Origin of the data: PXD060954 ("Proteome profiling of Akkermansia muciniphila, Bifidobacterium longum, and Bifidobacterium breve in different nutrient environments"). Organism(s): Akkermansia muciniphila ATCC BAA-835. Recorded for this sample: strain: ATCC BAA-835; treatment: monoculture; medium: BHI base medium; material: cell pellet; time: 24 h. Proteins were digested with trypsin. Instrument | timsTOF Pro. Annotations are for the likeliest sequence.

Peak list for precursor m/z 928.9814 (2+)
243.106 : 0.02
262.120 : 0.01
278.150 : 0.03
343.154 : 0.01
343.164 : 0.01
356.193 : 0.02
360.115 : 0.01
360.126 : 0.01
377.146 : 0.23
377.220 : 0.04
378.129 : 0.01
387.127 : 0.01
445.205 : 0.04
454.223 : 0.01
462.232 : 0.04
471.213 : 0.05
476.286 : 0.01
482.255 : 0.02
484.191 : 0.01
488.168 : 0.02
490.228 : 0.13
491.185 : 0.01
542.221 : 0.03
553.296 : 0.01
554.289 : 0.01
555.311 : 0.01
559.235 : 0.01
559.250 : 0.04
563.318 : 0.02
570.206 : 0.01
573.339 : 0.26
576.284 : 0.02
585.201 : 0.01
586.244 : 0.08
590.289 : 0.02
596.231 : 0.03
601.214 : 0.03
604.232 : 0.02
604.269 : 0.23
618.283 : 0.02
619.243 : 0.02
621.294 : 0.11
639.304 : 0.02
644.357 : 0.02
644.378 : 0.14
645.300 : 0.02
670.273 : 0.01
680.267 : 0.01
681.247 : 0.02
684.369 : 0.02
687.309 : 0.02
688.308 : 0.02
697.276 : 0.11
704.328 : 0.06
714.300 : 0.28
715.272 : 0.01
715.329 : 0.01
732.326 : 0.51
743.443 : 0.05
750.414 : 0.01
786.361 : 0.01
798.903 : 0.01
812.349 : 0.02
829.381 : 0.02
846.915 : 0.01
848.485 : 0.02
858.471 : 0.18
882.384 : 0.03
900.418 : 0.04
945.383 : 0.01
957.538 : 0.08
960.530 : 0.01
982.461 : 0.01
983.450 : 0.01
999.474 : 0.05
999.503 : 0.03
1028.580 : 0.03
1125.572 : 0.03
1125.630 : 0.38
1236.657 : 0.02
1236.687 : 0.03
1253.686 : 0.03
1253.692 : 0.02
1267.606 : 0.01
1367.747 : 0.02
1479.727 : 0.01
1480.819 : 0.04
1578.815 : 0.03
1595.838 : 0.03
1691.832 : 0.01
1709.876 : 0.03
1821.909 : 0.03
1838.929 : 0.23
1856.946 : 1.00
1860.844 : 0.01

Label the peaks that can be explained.
y2 +MK at 278.150, y3 +V at 377.220, y4 +V at 476.286, y5 +P at 573.339, y6 +A at 644.378, y7 +V at 743.443, y8 +D at 858.471, y9 +V at 957.538, y10 +A at 1028.580, y11 +P at 1125.630, y11++ at 563.318, y12 +Q at 1253.692, y13 +N at 1367.747, y13++ at 684.369, y14 +L at 1480.819, y15 +D at 1595.838, y16 +N at 1709.876, b2 +FN at 262.120, b3 +D at 377.146, b4 +L at 490.228, b5 +N at 604.269, b6 +Q at 732.326, b7 +P at 829.381, b8 +A at 900.418, b9 +V at 999.503, y12-NH3 at 1236.657, y15-NH3 at 1578.815, b3-NH3 at 360.115, b7-NH3 at 812.349, b9-NH3 at 982.461, b12-NH3 at 1267.606, a4 at 462.232, p at 1856.946, internal NQ at 243.106, internal LNQ at 356.193, internal PAVDV at 482.255, internal PAVDVA at 553.296

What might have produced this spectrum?
FNDLNQPAVDVAPVVMK
Reliability: near certain, 99%

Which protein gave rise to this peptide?
Uncharacterized protein (Amuc_0751, B2UQ52), residues 53 to 69.

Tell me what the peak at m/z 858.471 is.
The ion y8 accounts for m/z 858.471: the last 8 residues (DVAPVVMK), charge 1+.